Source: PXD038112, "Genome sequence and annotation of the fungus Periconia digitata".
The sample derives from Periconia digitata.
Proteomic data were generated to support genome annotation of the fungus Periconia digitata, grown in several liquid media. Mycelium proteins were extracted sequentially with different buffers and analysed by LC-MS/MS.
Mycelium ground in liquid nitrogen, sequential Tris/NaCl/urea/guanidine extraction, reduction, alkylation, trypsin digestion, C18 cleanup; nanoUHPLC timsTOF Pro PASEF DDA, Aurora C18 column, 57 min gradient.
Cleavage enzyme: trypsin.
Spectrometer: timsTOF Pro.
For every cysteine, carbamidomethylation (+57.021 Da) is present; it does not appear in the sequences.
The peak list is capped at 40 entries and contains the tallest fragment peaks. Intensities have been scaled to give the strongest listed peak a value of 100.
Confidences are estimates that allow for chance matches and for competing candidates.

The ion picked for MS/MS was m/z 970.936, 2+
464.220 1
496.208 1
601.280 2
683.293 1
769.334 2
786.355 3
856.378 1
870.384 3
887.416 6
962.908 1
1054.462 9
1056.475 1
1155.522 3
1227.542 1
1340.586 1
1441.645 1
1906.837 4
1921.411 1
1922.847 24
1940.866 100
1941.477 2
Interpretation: QNVSATNATPTSSEGSFDK - 90%
Matched intensity: 75%
Bonds covered: 6 of 18
Protein match: Zinc finger CHCC-type domain-containing protein (PDIGIT_LOCUS2939, A0A9W4U601)
Taxon: Periconia digitata
Neutral mass: 1939.857 Da
Order not fixed by the main ion series: Q1-A5, N7-A8, P10-T11, S13-K19
Annotation:
| m/z | ion |
|---|---|
| 1940.866 | prec |
| 1054.462 | y10 |
| 887.416 | b9 |
| 870.384 | b9-NH3 |
| 1155.522 | y11 |
| 769.334 | y7 |
| 1441.645 | y14 |
| 1340.586 | y13 |
| 856.378 | y8 |